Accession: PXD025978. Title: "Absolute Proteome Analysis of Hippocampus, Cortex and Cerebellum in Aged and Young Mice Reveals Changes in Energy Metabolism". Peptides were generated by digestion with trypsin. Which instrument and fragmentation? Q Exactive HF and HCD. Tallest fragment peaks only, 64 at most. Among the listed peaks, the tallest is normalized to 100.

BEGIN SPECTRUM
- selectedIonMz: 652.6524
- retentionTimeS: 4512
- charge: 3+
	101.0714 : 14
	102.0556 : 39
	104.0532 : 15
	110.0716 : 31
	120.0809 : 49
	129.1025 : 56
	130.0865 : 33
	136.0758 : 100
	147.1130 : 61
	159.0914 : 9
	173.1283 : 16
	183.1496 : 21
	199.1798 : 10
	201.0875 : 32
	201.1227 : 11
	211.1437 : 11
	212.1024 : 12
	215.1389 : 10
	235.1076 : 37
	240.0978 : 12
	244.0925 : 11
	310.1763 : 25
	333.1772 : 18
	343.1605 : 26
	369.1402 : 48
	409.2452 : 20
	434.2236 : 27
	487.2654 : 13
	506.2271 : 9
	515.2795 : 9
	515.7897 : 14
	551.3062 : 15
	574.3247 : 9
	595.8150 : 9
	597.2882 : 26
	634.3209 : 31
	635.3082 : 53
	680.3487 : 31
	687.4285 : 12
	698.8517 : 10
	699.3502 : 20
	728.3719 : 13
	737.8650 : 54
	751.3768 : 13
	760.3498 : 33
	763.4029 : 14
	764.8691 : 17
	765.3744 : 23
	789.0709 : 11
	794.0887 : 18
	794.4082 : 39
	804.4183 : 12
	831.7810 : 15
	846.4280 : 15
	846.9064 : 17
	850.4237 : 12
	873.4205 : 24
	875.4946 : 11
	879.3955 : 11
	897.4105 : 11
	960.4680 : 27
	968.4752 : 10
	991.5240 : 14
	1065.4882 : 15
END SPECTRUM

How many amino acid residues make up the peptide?
18 residues in total.

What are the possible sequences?
[Gln->pyro-Glu]-QGAEIDGRSVSLYYTGEK (0.99)

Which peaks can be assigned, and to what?
  147.1130 y1
  333.1772 y3
  434.2236 y4
  597.2882 y5
  760.3498 y6
  960.4680 y8
  680.3487 y12^2
  737.8650 y13^2
  794.4082 y14^2
  240.0978 b3
  369.1402 b4
  897.4105 b9
  129.1025 y1-H2O
  130.0865 y1-NH3
  879.3955 b9-H2O
  1065.4882 b11-H2O
  212.1024 a3
  173.1283 int(SL-CO)
  201.0875 int(AE)
  201.1227 int(SL)
  101.0714 immonium Q
  102.0556 immonium E
  136.0758 immonium Y

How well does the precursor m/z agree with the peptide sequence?
The calculated m/z equals 652.6497; accordingly, the error equals +4.2 ppm.

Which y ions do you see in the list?
y1, y3, y4, y5, y6, y8, y12, y13 and y14.

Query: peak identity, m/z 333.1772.
The peak at m/z 333.1772 comes from y3, that is, the last 3 residues (GEK), charge 1+.

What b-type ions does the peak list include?
b3, b4 and b9.